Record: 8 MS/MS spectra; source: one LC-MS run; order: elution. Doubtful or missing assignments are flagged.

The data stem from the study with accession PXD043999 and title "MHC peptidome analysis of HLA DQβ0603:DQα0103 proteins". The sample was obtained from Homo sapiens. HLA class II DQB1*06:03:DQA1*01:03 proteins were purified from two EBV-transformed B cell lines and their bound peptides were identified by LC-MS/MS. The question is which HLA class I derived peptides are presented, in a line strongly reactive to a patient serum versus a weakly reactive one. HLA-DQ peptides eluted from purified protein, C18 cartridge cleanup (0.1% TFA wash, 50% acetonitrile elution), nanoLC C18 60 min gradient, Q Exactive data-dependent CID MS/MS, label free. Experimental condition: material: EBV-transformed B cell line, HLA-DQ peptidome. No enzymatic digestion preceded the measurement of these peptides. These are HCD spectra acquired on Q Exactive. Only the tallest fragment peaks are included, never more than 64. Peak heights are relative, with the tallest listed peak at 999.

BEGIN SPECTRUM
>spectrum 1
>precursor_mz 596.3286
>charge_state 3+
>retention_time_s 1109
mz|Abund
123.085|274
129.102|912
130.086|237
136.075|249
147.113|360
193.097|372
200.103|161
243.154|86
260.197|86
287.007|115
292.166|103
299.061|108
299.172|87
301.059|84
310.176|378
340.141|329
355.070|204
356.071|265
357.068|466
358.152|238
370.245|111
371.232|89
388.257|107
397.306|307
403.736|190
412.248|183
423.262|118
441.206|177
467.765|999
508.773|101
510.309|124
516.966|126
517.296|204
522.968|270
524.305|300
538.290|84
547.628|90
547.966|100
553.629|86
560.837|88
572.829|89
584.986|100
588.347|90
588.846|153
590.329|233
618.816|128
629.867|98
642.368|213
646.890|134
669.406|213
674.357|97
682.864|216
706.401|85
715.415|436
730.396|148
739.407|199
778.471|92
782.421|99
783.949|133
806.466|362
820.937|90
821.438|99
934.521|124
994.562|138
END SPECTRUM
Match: GYHHRTEINKKIYK
Est. probability: 0.99
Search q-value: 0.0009
Assignments: y1-H2O = 129.10 | y1-NH3 = 130.09 | immonium Y = 136.08 | y1 = 147.11 | a2 = 193.10 | y2-H2O = 292.17 | y2 = 310.18 | b3-H2O = 340.14 | b3 = 358.15 | y3 = 423.26 | b7^2 = 441.21 | y12^3 = 522.97 | prec-H2O^3 = 590.33 | b10^2 = 618.82 | y10^2 = 646.89 | b11-NH3^2 = 674.36 | b11^2 = 682.86 | y11^2 = 715.42 | b12-H2O^2 = 730.40 | b12^2 = 739.41 | y12^2 = 783.95 | b13^2 = 820.94 | b13^2 iso1 = 821.44

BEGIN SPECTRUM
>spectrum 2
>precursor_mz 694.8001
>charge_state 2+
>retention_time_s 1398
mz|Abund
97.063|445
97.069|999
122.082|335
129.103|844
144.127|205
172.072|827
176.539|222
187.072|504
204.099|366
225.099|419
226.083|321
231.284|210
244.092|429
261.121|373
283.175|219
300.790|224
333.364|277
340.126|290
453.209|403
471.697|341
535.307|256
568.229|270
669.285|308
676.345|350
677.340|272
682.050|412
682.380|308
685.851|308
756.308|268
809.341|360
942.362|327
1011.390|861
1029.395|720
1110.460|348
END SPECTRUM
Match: SHDLDTSADSVGNA
Est. probability: 0.99
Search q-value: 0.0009
Assignments: int GN = 172.07 | y2-NH3 = 187.07 | y2 = 204.10 | b2 = 225.10 | y3-NH3 = 244.09 | y3 = 261.12 | b3 = 340.13 | b4 = 453.21 | b9^2 = 471.70 | b5 = 568.23 | b6 = 669.29 | b7 = 756.31 | b8-H2O = 809.34 | b9 = 942.36 | b10-H2O = 1011.39 | b10 = 1029.40 | b11-H2O = 1110.46

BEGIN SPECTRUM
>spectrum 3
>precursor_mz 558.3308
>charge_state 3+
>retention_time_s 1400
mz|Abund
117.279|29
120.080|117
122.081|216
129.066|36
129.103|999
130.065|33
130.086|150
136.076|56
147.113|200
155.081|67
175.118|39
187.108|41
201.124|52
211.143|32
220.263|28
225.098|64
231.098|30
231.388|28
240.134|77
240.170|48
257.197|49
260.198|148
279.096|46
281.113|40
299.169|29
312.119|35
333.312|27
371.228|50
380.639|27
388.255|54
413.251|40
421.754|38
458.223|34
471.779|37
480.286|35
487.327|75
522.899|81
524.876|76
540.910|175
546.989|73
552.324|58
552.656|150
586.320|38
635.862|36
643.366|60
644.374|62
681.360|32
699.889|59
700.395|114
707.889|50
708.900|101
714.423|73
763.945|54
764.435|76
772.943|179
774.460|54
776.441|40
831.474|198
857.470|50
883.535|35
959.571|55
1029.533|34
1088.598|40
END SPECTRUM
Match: KKEAKEKGTWVQLK
Est. probability: 0.99
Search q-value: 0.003
Assignments: b2^2 = 129.10 | y1-NH3 = 130.09 | y1 = 147.11 | b2-NH3 = 240.17 | b2 = 257.20 | y2 = 260.20 | y3-NH3 = 371.23 | y3 = 388.26 | b7-NH3^2 = 413.25 | b7^2 = 421.75 | int EAKE = 458.22 | y8-NH3^2 = 471.78 | y8^2 = 480.29 | y4 = 487.33 | prec-H2O^3 = 552.32 | prec-NH3^3 = 552.66 | y11-NH3^2 = 635.86 | b11^2 = 643.37 | y11^2 = 644.37 | y12-H2O^2 = 699.89 | y12-NH3^2 = 700.40 | y12^2 = 708.90 | b6 = 714.42 | b13^2 = 763.95 | y13-NH3^2 = 764.44 | y13^2 = 772.94 | y6 = 774.46 | y7 = 831.47 | y8 = 959.57 | y9 = 1088.60

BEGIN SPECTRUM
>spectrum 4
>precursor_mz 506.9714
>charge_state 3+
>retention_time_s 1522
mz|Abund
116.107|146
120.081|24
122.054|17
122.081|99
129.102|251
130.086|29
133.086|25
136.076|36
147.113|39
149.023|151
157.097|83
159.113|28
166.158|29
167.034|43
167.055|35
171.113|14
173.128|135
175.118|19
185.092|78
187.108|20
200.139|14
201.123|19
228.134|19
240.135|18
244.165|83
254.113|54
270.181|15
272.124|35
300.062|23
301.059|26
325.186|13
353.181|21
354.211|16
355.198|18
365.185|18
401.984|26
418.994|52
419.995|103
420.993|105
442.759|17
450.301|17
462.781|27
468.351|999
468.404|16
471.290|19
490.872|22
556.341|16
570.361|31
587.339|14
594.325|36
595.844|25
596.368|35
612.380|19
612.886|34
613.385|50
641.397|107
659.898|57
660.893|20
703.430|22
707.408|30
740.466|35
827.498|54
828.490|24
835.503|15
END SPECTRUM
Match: SIKNIQKITKSMK
Est. probability: 0.90
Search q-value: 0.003
Assignments: y1-H2O = 129.10 | y1-NH3 = 130.09 | y1 = 147.11 | a2 = 173.13 | b2 = 201.12 | y6^2 = 354.21 | y3 = 365.19 | b5 = 556.34 | y10-NH3^2 = 587.34 | y5 = 594.33 | y10^2 = 595.84 | b11-H2O^2 = 612.38 | y11^2 = 659.90 | y6 = 707.41 | y7 = 835.50

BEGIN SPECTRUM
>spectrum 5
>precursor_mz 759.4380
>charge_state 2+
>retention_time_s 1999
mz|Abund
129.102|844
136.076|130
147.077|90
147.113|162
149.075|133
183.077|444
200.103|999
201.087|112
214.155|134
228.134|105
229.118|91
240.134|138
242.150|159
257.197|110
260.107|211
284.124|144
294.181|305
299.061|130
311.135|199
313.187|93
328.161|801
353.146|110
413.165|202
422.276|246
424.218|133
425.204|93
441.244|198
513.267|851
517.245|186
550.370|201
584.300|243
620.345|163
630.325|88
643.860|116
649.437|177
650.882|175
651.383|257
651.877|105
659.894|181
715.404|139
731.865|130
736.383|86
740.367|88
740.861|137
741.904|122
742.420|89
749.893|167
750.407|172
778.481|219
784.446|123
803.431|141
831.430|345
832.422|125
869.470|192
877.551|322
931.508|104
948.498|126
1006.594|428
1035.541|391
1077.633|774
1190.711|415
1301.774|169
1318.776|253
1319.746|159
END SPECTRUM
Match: AQQLAEVEVKKFK
Est. probability: 0.99
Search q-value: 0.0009
Assignments: y1-H2O = 129.10 | y1 = 147.11 | b2-NH3 = 183.08 | b2 = 200.10 | int AE = 201.09 | int QL-CO = 214.16 | int EV = 229.12 | int QL = 242.15 | int KK = 257.20 | y2 = 294.18 | b3-NH3 = 311.14 | int QLA = 313.19 | b3 = 328.16 | y3 = 422.28 | b4-NH3 = 424.22 | b4 = 441.24 | y4 = 550.37 | y5 = 649.44 | y11-H2O^2 = 650.88 | y11-H2O^2 iso1 = 651.38 | y11^2 = 659.89 | y12-NH3^2 = 715.40 | y6 = 778.48 | y7 = 877.55 | y8 = 1006.59 | y9 = 1077.63 | y10 = 1190.71 | y11 = 1318.78

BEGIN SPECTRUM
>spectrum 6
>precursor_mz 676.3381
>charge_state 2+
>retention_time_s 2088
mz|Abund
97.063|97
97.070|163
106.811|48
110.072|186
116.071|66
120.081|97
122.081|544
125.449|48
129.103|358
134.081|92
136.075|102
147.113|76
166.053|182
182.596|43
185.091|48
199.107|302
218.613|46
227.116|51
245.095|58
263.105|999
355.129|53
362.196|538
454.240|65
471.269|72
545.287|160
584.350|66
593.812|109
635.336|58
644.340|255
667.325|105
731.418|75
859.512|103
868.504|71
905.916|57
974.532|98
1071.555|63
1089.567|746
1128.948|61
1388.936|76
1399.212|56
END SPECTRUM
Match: SRVQLFKDDPM[+15.9949]
Est. probability: 0.98
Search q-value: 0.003
Assignments: immonium F = 120.08 | y1 = 166.05 | y2-CH4SO = 199.11 | b2-NH3 = 227.12 | y2-H2O = 245.10 | y2 = 263.11 | b4-NH3 = 454.24 | b4 = 471.27 | b9^2 = 545.29 | b5 = 584.35 | b10^2 = 593.81 | prec-CH4SO^2 = 644.34 | prec-H2O^2 = 667.33 | b6 = 731.42 | b7 = 859.51 | b8 = 974.53 | b9-H2O = 1071.56 | b9 = 1089.57

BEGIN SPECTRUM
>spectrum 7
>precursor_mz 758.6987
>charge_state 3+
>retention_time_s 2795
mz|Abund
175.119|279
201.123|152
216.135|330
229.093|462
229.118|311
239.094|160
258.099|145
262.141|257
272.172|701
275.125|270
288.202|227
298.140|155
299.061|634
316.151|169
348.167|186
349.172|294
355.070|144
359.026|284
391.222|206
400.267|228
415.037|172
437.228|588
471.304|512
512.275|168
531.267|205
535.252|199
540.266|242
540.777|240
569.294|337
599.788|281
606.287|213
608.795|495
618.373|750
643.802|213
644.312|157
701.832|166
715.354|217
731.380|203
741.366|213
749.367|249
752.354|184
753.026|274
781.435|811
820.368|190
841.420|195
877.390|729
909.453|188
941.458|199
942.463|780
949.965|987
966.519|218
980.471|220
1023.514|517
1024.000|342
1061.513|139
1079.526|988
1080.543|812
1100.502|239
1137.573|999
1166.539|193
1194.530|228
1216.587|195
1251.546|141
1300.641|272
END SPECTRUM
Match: GGNFGGRSSGPYGGGGQYFAKPR
Est. probability: 0.99
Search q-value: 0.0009
Assignments: y1 = 175.12 | b3 = 229.09 | y2 = 272.17 | y6^2 = 391.22 | y3 = 400.27 | y4 = 471.30 | y9^2 = 512.28 | y10^2 = 540.78 | y11^2 = 569.29 | y5 = 618.37 | prec-NH3^3 = 753.03 | y6 = 781.44 | b9 = 820.37 | b10 = 877.39 | y19-NH3^2 = 941.46 | y19^2 = 949.97 | y8 = 966.52 | y11 = 1137.57 | a13 = 1166.54 | b13 = 1194.53 | b14 = 1251.55 | y12 = 1300.64

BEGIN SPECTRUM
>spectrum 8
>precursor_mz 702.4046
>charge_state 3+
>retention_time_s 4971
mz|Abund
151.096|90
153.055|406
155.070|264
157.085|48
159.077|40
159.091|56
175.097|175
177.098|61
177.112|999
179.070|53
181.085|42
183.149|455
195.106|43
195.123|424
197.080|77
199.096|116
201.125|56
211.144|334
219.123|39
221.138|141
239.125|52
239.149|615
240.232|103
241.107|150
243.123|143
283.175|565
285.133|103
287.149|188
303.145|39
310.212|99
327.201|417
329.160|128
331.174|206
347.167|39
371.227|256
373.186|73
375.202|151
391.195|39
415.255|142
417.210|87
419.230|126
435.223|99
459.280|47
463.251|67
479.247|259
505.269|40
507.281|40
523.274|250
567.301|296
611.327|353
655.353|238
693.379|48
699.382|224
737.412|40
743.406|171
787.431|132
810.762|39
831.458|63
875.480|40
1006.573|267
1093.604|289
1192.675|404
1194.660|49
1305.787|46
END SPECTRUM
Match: unknown